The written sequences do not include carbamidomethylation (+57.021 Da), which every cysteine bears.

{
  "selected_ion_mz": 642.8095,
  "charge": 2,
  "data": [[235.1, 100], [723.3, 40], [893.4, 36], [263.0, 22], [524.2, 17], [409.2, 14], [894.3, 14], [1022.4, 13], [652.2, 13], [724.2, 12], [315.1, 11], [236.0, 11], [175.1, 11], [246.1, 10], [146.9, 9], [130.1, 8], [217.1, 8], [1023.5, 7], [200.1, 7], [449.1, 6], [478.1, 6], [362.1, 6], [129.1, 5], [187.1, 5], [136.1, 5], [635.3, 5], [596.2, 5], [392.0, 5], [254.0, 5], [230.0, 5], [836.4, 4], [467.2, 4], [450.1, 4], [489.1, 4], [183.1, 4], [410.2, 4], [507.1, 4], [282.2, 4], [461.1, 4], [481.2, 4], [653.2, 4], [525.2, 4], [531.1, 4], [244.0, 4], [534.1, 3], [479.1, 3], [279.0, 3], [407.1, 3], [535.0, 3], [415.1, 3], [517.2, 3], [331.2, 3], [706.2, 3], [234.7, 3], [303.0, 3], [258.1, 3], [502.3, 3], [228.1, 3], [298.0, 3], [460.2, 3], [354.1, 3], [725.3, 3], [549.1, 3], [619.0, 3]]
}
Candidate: DFEGLAQDYVK (99%)
Modifications: none | Formula: C58H85N13O20 | Precursor error: +0.8 ppm | Bonds covered: 9 of 10 | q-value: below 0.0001 | Protein match: ABC-1 (Tery_3296, Q10ZC0) | Taxon: Trichodesmium erythraeum
Interpreted peaks: 235.1 a2, 723.3 y6, 893.4 y8, 263.0 b2, 524.2 y4, 409.2 y3, 894.3 y8 iso1, 1022.4 y9, 652.2 y5, 724.2 y6 iso1, 246.1 y2, 146.9 y1, 130.1 y1-NH3, 1023.5 y9 iso1, 449.1 b4, 362.1 y6^2, 129.1 y1-H2O, 136.1 immonium Y, 635.3 y5-NH3, 392.0 b3, 836.4 y7, 410.2 y3 iso1, 653.2 y5 iso1, 525.2 y4 iso1, 534.1 a5, 706.2 y6-NH3, 228.1 y2-H2O

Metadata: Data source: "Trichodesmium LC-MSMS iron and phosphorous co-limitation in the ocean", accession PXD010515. The sample comes from Trichodesmium erythraeum IMS101. Proteins extracted, embedded in polyacrylamide tube gel, reduced, alkylated, trypsin digested, peptides extracted; label-free LC-MS/MS on Orbitrap Fusion. Recorded for this sample: strain: IMS101. Protein digestion was performed with trypsin. The instrument in this experiment was Orbitrap Fusion. Fragment m/z values are accurate only to about 0.5.